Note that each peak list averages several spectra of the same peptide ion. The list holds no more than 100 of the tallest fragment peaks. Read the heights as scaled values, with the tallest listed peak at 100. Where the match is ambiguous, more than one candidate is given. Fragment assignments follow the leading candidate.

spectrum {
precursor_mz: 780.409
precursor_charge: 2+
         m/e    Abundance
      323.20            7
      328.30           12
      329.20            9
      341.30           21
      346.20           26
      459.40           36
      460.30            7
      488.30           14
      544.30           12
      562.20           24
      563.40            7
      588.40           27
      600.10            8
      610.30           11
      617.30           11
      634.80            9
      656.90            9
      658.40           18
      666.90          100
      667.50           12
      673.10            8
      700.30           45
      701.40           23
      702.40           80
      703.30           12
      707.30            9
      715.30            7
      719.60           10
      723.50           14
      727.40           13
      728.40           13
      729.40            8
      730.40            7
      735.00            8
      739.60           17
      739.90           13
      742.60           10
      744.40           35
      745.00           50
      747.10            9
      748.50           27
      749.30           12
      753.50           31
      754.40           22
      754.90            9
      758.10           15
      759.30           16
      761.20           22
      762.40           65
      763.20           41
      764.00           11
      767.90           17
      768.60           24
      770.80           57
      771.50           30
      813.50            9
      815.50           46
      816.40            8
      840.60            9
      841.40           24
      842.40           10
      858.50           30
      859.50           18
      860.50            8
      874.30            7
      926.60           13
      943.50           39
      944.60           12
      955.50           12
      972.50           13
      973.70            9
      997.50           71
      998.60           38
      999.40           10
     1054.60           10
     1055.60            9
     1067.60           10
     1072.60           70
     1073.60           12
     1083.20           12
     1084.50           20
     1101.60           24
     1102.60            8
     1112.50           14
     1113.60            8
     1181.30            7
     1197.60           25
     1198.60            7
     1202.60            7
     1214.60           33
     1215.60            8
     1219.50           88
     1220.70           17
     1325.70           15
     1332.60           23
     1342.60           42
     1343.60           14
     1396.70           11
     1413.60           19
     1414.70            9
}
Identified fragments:
346.20 → y3
459.40 → y4
588.40 → y5
702.40 → y6
815.50 → y7
943.50 → y8
1072.60 → y9
1219.50 → y10
610.30 → y10 2+
1332.60 → y11
666.90 → y11 2+
723.50 → y12 2+
341.30 → b3
488.30 → b4
617.30 → b5
858.50 → b7
972.50 → b8
1101.60 → b9
1214.60 → b10
1342.60 → b11
328.30 → y3-H2O
1054.60 → y9-H2O
1202.60 → y10-NH3
323.20 → b3-H2O
727.40 → b6-H2O
728.40 → b6-NH3
841.40 → b7-NH3
955.50 → b8-NH3
1084.50 → b9-NH3
1197.60 → b10-NH3
1325.70 → b11-NH3
1396.70 → b12-NH3
771.50 → precursor-H2O 2+
703.30 → y6 iso1
729.40 → b6-NH3 iso1
816.40 → y7 iso1
842.40 → b7-NH3 iso1
859.50 → b7 iso1
944.60 → y8 iso1
1073.60 → y9 iso1
1102.60 → b9 iso1
1198.60 → b10-NH3 iso1
1215.60 → b10 iso1
1220.70 → y10 iso1
1343.60 → b11 iso1
Peptide: NLLM[Oxidation]EQLNELQAK
Est. probability: 99%
PTMs: oxidation on M4
Molecular formula: C66H114N18O23S
Monoisotopic mass: 1558.8025 Da
Cleavages seen: 11 of 12
Protein: Uncharacterized protein C663.15c (SPCC663.15c, O74521)
Residues: 654-666
Order not shown by the fragments: A12-K13

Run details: The sample analysed here came from Schizosaccharomyces pombe. Frag. method: CID. Fragments were measured at unit resolution, so match them within 0.5 m/z.